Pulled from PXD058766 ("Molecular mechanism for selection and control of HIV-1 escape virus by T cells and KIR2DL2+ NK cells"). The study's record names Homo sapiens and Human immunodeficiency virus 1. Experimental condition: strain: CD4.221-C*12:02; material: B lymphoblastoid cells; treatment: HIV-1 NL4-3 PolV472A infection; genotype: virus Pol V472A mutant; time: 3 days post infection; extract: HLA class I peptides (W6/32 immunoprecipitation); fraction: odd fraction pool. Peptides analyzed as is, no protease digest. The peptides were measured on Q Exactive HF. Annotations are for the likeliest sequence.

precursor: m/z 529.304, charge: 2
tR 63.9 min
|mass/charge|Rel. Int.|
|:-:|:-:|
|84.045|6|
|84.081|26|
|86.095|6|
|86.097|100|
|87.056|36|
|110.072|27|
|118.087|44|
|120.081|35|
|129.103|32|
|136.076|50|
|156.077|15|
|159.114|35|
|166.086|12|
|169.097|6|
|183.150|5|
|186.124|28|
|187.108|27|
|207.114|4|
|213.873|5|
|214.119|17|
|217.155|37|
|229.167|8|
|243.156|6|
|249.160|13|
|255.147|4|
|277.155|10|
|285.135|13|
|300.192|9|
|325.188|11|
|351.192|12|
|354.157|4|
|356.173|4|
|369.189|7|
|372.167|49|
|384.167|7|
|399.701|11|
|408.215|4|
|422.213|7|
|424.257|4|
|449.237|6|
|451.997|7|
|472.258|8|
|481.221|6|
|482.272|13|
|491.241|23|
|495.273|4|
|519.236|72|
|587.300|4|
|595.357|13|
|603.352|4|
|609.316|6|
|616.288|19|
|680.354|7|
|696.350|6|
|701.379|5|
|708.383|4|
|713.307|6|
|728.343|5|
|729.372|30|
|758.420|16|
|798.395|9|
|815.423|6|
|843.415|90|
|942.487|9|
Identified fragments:
156.077,y(1) +H
255.147,y(2) +V
369.189,y(3) +N
482.272,y(4) +I
595.357,y(5) +I
758.420,y(6) +Y
187.108,b(2) +SV
300.192,b(3) +I
169.097,b(2)-H2O
159.114,a(2)
86.097,immonium L/I
87.056,immonium N
110.072,immonium H
136.076,immonium Y
Proposed peptide: SVIYIINVH (very high)
Formula: C50H80N12O13 | Theoretical neutral mass: 1056.5968 Da | Cleavages seen: 7 of 8